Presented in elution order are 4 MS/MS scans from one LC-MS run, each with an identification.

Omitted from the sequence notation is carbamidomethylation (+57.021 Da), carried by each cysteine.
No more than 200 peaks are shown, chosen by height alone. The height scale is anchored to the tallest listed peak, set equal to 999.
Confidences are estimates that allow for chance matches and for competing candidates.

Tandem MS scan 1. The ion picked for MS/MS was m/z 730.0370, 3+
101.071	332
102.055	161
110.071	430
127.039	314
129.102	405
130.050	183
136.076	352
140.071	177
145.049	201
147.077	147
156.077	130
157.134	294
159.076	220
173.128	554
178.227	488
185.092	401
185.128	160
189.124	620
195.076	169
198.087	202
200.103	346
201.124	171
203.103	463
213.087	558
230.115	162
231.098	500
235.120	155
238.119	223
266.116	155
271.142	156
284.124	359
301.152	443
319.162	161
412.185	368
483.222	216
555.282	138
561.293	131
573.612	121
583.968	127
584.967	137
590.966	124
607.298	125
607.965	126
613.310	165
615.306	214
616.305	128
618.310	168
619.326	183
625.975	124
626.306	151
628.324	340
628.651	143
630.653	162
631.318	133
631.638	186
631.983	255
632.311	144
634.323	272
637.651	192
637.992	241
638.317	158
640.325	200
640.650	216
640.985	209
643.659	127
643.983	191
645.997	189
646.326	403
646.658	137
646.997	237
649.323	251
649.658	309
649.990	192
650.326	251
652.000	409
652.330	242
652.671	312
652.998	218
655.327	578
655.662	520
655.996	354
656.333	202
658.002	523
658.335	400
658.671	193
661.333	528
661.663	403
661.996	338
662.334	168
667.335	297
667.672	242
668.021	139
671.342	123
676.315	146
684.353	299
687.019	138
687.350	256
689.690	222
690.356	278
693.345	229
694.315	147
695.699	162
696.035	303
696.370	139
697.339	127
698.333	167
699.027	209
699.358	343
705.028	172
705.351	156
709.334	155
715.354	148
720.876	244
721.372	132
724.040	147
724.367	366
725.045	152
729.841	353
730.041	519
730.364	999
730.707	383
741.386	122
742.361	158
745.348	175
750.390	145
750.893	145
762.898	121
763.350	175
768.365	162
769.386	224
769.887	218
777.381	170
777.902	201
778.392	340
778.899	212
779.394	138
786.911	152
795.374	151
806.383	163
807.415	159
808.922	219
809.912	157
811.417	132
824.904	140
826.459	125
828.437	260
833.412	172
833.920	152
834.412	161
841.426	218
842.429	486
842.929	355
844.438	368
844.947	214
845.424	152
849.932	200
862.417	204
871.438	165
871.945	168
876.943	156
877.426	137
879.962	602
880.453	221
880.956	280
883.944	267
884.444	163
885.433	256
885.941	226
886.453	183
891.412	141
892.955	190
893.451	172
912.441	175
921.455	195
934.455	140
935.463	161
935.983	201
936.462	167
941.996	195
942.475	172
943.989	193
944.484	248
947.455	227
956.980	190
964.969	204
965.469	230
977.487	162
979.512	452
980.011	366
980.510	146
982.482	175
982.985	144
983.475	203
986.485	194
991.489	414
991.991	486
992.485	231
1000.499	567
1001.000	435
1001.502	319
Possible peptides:
1) ETAQAAKERAAQGKDQTGSALG (confidence 0.99)
Modifications: none
Chemical formula: C88H150N30O35
Cleavages seen: 14 of 21
Stretches of unproven order: K7-Q12, G13-K14, L21-G22
Assignments:
| m/z | ion |
|---|---|
| 101.07 | imm(Q) |
| 102.06 | a1 |
| 189.12 | y2 |
| 203.10 | a2 |
| 213.09 | b2-H2O |
| 231.10 | b2 |
| 271.14 | int(AQA) |
| 284.12 | b3-H2O |
| 301.15 | int(TAQ) |
| 412.19 | b4-H2O |
| 483.22 | b5-H2O |
| 555.28 | b11-H2O^2+ |
| 615.31 | y7-H2O |
| 616.31 | y7-H2O M+1 |
| 619.33 | b12-H2O^2+ |
| 628.32 | b12^2+ |
| 671.34 | y14-H2O^2+ |
| 687.02 | y21^3+ |
| 687.35 | y21^3+ M+1 |
| 720.88 | b14^2+ |
| 721.37 | b14^2+ M+1 |
| 724.04 | p-H2O^3+ |
| 724.37 | p-NH3^3+ |
| 730.04 | p^3+ |
| 769.39 | b15-H2O^2+ |
| 769.89 | b15-H2O^2+ M+1 |
| 778.39 | b15^2+ |
| 778.90 | b15^2+ M+1 |
| 779.39 | b15^2+ M+2 |
| 808.92 | y16^2+ |
| 833.41 | b16-H2O^2+ |
| 833.92 | b16-H2O^2+ M+1 |
| 842.43 | b16^2+ |
| 842.93 | b16^2+ M+1 |
| 844.44 | y17^2+ |
| 871.44 | y18-NH3^2+ |
| 871.95 | y18-NH3^2+ M+1 |
| 879.96 | y18^2+ |
| 883.94 | b17-H2O^2+ |
| 884.44 | b17-H2O^2+ M+1 |
| 892.96 | b17^2+ |
| 893.45 | b17^2+ M+1 |
| 912.44 | b18-H2O^2+ |
| 921.46 | b18^2+ |
| 935.46 | y19-NH3^2+ |
| 943.99 | y19^2+ |
| 944.48 | y19^2+ M+1 |
| 964.97 | b19^2+ |
| 965.47 | b19^2+ M+1 |
| 979.51 | y20^2+ |
| 980.01 | y20^2+ M+1 |
| 980.51 | y20^2+ M+2 |
| 991.49 | b20-H2O^2+ |
| 991.99 | b20-H2O^2+ M+1 |
| 992.49 | b20-H2O^2+ M+2 |
| 1000.50 | b20^2+ |
| 1001.00 | b20^2+ M+1 |
| 1001.50 | b20^2+ M+2 |

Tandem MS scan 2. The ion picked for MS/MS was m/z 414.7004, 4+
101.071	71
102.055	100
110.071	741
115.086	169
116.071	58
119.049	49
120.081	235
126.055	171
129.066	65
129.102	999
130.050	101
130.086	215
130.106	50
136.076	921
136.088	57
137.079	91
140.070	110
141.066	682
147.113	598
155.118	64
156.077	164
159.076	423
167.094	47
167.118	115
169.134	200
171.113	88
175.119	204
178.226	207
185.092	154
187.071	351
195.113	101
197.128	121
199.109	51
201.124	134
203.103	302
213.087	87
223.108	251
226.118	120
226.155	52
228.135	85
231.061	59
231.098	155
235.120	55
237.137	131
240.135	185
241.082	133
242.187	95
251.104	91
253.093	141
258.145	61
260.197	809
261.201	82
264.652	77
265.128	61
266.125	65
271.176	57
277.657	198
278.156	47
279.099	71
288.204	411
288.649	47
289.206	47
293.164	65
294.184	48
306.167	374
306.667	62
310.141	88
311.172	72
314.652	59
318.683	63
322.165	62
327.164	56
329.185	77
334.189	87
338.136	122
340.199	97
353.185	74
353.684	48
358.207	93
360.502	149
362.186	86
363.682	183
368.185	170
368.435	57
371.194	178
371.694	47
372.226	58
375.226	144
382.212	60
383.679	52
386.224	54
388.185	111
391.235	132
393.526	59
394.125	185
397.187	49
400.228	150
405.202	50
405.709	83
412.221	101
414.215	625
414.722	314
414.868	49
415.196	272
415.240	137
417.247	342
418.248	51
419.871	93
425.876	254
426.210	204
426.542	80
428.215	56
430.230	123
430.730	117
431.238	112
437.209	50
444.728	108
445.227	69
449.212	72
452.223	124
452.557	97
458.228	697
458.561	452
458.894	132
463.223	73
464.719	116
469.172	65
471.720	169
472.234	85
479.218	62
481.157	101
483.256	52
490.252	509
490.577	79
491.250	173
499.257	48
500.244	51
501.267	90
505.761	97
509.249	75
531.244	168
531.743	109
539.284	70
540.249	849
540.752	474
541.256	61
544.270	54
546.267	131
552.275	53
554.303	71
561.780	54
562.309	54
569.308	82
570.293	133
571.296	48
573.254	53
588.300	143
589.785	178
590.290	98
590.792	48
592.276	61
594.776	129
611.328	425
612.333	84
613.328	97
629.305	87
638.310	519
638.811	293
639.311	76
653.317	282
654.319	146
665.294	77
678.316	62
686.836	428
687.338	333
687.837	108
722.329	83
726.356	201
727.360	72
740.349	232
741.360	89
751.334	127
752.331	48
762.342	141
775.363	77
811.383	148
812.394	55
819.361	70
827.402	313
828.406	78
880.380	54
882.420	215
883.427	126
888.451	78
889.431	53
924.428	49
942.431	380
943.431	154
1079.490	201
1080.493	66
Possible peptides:
1) ADPPPVHDTDGHELR (confidence 0.99)
Modifications: none
Chemical formula: C70H106N22O25
Cleavages seen: 13 of 14
Stretches of unproven order: A1-D2
Assignments:
| m/z | ion |
|---|---|
| 102.06 | imm(E) |
| 110.07 | imm(H) |
| 159.08 | a2 |
| 175.12 | y1 |
| 187.07 | b2 |
| 271.18 | y2-NH3 |
| 277.66 | y4^2+ |
| 278.16 | y4^2+ M+1 |
| 288.20 | y2 |
| 289.21 | y2 M+1 |
| 294.18 | int(PPV) |
| 306.17 | y5^2+ |
| 306.67 | y5^2+ M+1 |
| 310.14 | int(DPP) |
| 334.19 | int(PVH) |
| 360.50 | y9^3+ |
| 363.68 | y6^2+ |
| 368.19 | y13^4+ |
| 368.44 | y13^4+ M+1 |
| 391.24 | int(PPPV) |
| 393.53 | y10^3+ |
| 405.20 | y7-H2O^2+ |
| 417.25 | y3 |
| 418.25 | y3 M+1 |
| 425.88 | y11^3+ |
| 426.21 | y11^3+ M+1 |
| 426.54 | y11^3+ M+2 |
| 431.24 | int(PPVH) |
| 458.23 | y12^3+ |
| 458.56 | y12^3+ M+1 |
| 458.89 | y12^3+ M+2 |
| 469.17 | int(HDTD) |
| 471.72 | y8^2+ |
| 490.58 | y13^3+ |
| 531.24 | y9-H2O^2+ |
| 531.74 | y9-H2O^2+ M+1 |
| 540.25 | y9^2+ |
| 540.75 | y9^2+ M+1 |
| 541.26 | y9^2+ M+2 |
| 546.27 | int(PPVHD) |
| 554.30 | y4 |
| 589.79 | y10^2+ |
| 590.29 | y10^2+ M+1 |
| 590.79 | y10^2+ M+2 |
| 611.33 | y5 |
| 612.33 | y5 M+1 |
| 629.31 | y11-H2O^2+ |
| 638.31 | y11^2+ |
| 638.81 | y11^2+ M+1 |
| 639.31 | y11^2+ M+2 |
| 665.29 | int(PVHDTD) |
| 678.32 | y12-NH3^2+ |
| 686.84 | y12^2+ |
| 687.34 | y12^2+ M+1 |
| 687.84 | y12^2+ M+2 |
| 726.36 | y6 |
| 727.36 | y6 M+1 |
| 811.38 | b8-H2O |
| 827.40 | y7 |
| 828.41 | y7 M+1 |
| 924.43 | y8-H2O |
| 942.43 | y8 |
| 943.43 | y8 M+1 |
| 1079.49 | y9 |
| 1080.49 | y9 M+1 |

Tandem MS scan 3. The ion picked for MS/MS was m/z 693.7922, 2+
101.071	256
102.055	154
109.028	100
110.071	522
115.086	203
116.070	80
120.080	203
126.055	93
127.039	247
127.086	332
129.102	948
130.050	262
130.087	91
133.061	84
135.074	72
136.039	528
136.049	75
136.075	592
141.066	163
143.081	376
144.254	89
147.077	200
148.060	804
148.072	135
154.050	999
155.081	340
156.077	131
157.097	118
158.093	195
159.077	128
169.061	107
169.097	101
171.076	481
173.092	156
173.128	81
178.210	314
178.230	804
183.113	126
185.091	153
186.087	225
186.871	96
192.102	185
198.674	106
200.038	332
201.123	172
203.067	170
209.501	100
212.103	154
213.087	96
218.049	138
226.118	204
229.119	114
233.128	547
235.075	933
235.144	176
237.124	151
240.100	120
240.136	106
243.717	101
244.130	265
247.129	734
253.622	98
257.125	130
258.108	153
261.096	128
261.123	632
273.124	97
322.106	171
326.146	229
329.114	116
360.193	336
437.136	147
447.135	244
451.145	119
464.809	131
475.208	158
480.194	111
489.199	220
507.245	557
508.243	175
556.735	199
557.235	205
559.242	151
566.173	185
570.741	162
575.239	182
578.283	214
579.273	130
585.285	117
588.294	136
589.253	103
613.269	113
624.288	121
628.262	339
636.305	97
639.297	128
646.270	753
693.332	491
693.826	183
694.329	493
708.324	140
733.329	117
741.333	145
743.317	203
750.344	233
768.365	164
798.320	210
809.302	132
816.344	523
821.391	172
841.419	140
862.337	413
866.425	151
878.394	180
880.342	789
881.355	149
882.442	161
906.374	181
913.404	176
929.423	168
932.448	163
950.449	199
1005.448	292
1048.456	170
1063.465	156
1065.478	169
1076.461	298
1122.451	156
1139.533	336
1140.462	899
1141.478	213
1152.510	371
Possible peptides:
1) SM[+15.9949]SDEDKAPYVE (confidence 0.99)
Modifications: oxidation on M2
Chemical formula: C57H87N13O25S
Cleavages seen: 9 of 11
Stretches of unproven order: S1-M2, D6-K7
Assignments:
| m/z | ion |
|---|---|
| 102.06 | imm(E) |
| 130.05 | y1-H2O |
| 136.08 | imm(Y) |
| 148.06 | y1 |
| 171.08 | b2-CH4SO |
| 229.12 | y2-H2O |
| 235.08 | b2 |
| 247.13 | y2 |
| 258.11 | b3-CH4SO |
| 322.11 | b3 |
| 360.19 | int(PYV) |
| 437.14 | b4 |
| 447.14 | int(SDED) |
| 480.19 | b9-H2O^2+ |
| 489.20 | b9^2+ |
| 507.25 | y4 |
| 566.17 | b5 |
| 578.28 | y5 |
| 809.30 | b7 |
| 816.34 | b8-CH4SO |
| 862.34 | b8-H2O |
| 880.34 | b8 |
| 932.45 | y8-H2O |
| 950.45 | y8 |
| 1048.46 | y9-NH3 |
| 1065.48 | y9 |
| 1076.46 | b10-CH4SO |
| 1122.45 | b10-H2O |
| 1140.46 | b10 |
| 1152.51 | y10 |

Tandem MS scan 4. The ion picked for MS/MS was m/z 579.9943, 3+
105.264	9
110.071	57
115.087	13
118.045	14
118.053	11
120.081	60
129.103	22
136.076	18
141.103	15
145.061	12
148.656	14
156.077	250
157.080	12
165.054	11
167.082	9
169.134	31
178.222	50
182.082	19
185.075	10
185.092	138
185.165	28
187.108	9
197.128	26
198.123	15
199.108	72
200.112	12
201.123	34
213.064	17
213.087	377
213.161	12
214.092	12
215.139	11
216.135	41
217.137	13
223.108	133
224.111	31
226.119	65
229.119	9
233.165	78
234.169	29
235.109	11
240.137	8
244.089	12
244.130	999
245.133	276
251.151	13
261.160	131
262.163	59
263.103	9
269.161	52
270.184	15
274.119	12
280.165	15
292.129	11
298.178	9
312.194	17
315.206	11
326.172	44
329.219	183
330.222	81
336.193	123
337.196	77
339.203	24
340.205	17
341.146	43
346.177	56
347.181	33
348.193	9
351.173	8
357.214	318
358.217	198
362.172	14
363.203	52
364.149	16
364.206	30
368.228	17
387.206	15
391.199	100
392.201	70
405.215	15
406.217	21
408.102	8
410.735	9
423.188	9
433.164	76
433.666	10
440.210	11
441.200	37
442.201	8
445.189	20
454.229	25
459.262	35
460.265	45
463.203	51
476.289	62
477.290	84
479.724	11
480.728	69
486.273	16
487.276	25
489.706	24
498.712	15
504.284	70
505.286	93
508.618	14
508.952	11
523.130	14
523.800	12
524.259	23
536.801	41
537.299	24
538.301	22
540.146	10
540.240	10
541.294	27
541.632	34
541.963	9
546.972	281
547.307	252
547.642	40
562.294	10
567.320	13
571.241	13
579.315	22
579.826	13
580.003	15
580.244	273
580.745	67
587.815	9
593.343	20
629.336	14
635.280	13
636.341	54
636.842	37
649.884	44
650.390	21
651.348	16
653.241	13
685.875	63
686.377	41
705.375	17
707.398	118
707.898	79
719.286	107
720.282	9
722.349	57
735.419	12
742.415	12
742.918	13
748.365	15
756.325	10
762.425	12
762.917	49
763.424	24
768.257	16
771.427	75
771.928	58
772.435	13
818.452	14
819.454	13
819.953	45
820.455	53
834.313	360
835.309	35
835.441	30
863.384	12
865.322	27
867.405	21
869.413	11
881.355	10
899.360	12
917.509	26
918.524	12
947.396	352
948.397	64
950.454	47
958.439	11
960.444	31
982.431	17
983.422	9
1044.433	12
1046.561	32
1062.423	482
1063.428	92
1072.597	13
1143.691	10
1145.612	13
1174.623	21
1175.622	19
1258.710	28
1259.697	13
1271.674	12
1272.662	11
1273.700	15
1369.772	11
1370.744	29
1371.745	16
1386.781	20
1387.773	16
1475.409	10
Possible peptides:
1) VPQDIIPRPAPADVLH (confidence 0.90)
Modifications: none
Chemical formula: C79H128N22O22
Cleavages seen: 10 of 15
Stretches of unproven order: P7-A10, P11-D13
Assignments:
| m/z | ion |
|---|---|
| 110.07 | imm(H) |
| 156.08 | y1 |
| 157.08 | y1 M+1 |
| 169.13 | a2 |
| 197.13 | b2 |
| 251.15 | y2-H2O |
| 269.16 | y2 |
| 326.17 | y6^2+ |
| 368.23 | y3 |
| 423.19 | b4-NH3 |
| 440.21 | b4 |
| 536.80 | y10^2+ |
| 537.30 | y10^2+ M+1 |
| 546.97 | y15^3+ |
| 547.31 | y15^3+ M+1 |
| 547.64 | y15^3+ M+2 |
| 593.34 | y11^2+ |
| 649.88 | y12^2+ |
| 650.39 | y12^2+ M+1 |
| 651.35 | y6 |
| 685.88 | b13^2+ |
| 686.38 | b13^2+ M+1 |
| 707.40 | y13^2+ |
| 707.90 | y13^2+ M+1 |
| 735.42 | b14^2+ |
| 762.43 | y14-H2O^2+ |
| 762.92 | y14-NH3^2+ |
| 763.42 | y14-NH3^2+ M+1 |
| 771.43 | y14^2+ |
| 771.93 | y14^2+ M+1 |
| 772.44 | y14^2+ M+2 |
| 819.95 | y15^2+ |
| 820.46 | y15^2+ M+1 |
| 1072.60 | y10 |
| 1370.74 | b13 |
| 1371.75 | b13 M+1 |

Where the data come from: Organisms in this study: Hordeum vulgare subsp. vulgare and Komagataella phaffii. Peptides analyzed as is, no protease digest. MS2 spectra: HCD, acquired on Orbitrap Fusion Lumos.